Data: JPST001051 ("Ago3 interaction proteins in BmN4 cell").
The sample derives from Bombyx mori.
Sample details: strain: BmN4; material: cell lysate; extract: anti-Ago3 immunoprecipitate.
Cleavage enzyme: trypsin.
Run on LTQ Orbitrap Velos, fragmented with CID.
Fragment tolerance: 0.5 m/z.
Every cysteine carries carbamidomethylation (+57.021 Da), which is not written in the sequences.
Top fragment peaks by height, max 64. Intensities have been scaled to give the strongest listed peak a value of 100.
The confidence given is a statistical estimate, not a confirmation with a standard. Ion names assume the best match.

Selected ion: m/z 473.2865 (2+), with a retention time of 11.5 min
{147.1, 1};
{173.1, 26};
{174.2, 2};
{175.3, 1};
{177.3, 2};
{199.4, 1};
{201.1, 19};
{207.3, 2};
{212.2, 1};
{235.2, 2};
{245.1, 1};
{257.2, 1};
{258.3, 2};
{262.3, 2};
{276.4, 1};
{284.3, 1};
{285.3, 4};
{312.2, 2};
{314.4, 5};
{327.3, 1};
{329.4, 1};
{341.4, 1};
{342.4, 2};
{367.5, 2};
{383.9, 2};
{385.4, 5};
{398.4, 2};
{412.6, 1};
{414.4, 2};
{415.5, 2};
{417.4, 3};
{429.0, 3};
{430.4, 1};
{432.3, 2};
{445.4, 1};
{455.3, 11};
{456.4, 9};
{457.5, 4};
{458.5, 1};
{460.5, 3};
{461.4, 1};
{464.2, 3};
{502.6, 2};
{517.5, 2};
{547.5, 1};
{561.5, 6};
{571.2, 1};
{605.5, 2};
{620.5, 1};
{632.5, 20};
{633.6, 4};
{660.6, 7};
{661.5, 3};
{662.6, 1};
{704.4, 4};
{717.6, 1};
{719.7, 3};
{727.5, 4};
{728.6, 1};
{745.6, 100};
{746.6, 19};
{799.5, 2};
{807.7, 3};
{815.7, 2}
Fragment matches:
745.6 y7
173.1 a2
632.5 y6
201.1 b2
746.6 y7 13C
561.5 y5
314.4 b3
385.4 b4
633.6 y6 13C
727.5 y7-18
460.5 y4
799.5 b8
258.3 y2-18
Likeliest peptide: TVIATAIEK
Posterior probability: 99%
Alternatives: none in contention
Modified residues: none
Formula: C42H76N10O14
Theoretical neutral mass: 944.5542 Da
Mass error: +4.4 ppm
Matched intensity: 65%
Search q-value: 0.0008